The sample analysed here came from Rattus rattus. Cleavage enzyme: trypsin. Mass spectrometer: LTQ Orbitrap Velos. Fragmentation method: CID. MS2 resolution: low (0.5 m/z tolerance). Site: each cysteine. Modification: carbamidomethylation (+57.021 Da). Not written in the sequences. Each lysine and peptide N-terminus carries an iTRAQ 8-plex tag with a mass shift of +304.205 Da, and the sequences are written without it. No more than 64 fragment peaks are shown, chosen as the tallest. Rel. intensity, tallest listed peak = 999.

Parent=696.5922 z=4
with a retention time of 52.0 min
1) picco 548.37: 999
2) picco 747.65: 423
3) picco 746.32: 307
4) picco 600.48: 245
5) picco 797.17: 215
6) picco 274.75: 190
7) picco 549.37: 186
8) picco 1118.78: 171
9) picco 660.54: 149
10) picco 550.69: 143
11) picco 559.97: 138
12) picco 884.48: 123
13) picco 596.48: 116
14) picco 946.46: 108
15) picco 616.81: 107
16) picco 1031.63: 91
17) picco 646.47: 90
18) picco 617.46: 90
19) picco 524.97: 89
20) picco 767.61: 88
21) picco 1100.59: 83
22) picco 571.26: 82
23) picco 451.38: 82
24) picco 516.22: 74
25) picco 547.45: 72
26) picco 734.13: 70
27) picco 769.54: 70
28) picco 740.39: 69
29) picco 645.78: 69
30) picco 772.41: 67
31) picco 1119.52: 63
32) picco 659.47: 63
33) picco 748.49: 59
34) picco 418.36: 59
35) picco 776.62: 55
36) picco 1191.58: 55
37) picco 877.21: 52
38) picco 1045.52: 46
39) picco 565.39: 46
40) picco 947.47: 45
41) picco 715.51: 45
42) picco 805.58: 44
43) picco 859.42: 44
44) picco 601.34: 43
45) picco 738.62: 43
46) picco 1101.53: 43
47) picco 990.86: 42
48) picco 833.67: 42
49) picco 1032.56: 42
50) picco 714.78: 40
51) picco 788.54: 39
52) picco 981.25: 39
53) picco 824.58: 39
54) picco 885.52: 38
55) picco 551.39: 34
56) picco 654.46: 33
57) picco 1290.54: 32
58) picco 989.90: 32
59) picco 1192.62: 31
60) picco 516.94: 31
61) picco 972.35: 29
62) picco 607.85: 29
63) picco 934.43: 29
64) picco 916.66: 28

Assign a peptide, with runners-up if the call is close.
IM[Oxidation]GFDFCVSSSNPSEQEPK [99%]

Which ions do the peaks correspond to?
451.38	y1
548.37	y2
274.75	y2^2+
805.58	y4
934.43	y5
559.97	y7^2+
616.81	y8^2+
660.54	y9^2+
747.65	y11^2+
797.17	y12^2+
877.21	y13^2+
418.36	b1
565.39	b2
769.54	b4
884.48	b5
1031.63	b6
1191.58	b7
596.48	b7^2+
1290.54	b8
776.62	b11^2+
833.67	b12^2+
659.47	y3-H2O
1100.59	y7-H2O
547.45	b2-H2O
767.61	b11-H2O^2+
1118.78	y7 or b17^2+
549.37	y2 M+1
885.52	b5 M+1
1032.56	b6 M+1
1101.53	y7-H2O M+1
1192.62	b7 M+1

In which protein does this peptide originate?
SCY1-like protein 2 (Scyl2, A0A0G2JVC2, Rattus norvegicus), residues 194 to 212 (other genes whose proteins hold it: 1).

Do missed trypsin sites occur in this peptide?
Missed sites: 0.

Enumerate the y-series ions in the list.
y1, y2, y4, y5, y7, y8, y9, y11, y12 and y13.